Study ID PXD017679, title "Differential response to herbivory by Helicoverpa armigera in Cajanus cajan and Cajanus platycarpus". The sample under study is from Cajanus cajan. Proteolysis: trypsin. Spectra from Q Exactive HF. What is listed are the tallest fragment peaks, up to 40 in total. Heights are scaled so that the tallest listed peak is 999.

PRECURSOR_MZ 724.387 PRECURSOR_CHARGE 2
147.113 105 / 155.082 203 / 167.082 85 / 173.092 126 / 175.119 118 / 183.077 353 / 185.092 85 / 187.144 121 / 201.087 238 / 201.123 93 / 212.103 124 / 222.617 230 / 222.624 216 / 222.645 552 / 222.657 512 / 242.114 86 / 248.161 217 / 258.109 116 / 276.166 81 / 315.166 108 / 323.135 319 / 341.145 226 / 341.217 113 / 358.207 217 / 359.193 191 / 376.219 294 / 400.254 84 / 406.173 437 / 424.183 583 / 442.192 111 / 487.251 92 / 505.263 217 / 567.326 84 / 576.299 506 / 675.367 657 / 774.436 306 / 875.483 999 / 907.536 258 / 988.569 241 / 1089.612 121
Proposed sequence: EAGTTITVVAEQTK, 0.99
Elemental formula: C61H106N16O24
Explained intensity: 55%
Bonds covered: 12 of 13
Protein: Triosephosphate isomerase, cytosolic (KK1_013950, A0A151SUT3)
Observed mass: 1446.759 Da
Order not fixed by the main ion series: E1-A2
Interpreted peaks: y1 = 147.113, a2 = 173.092, b2-H2O = 183.077, b2 = 201.087, int(TV) = 201.123, y2 = 248.161, b3 = 258.109, b4-H2O = 341.145, y3-H2O = 358.207, y3-NH3 = 359.193, y3 = 376.219, b5-H2O = 442.192, y4-H2O = 487.251, y4 = 505.263, y5 = 576.299, y6 = 675.367, y7 = 774.436, y8 = 875.483, y9 = 988.569, y10 = 1089.612